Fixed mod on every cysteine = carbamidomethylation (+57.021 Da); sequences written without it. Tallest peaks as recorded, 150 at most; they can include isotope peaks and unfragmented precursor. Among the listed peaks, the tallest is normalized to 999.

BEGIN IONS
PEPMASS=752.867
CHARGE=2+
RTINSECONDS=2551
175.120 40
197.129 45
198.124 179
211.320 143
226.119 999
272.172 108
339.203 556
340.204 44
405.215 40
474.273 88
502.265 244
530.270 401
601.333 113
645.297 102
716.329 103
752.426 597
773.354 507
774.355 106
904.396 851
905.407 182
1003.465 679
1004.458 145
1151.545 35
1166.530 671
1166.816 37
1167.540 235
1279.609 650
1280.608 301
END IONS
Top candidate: PQLYVMGADGSNPR (confidence 99%)
Mods: none | Calculated mass: 1503.7140 Da | Share of listed intensity explained: 88% | Bonds covered: 10 of 13 | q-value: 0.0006 | Observed mass: 1503.719 Da | Order not fixed by the main ion series: P1-Q2, G10-N12
Marked peaks: y1 at 175.120, a2 at 198.124, b2 at 226.119, y2 at 272.172, b3 at 339.203, b3 13C at 340.204, int QLY at 405.215, a4 at 474.273, b4 at 502.265, y5 at 530.270, b5 at 601.333, y6 at 645.297, y7 at 716.329, y8 at 773.354, y8 13C at 774.355, y9 at 904.396, y9 13C at 905.407, y10 at 1003.465, y11 at 1166.530, y11 13C at 1167.540, y12 at 1279.609, y12 13C at 1280.608

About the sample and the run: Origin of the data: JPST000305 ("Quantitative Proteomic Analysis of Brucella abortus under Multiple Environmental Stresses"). Source species: Brucella abortus. Conditions of this sample: strain: 104-M; material: cells. The protease used was trypsin. Instrument for these spectra: Q Exactive.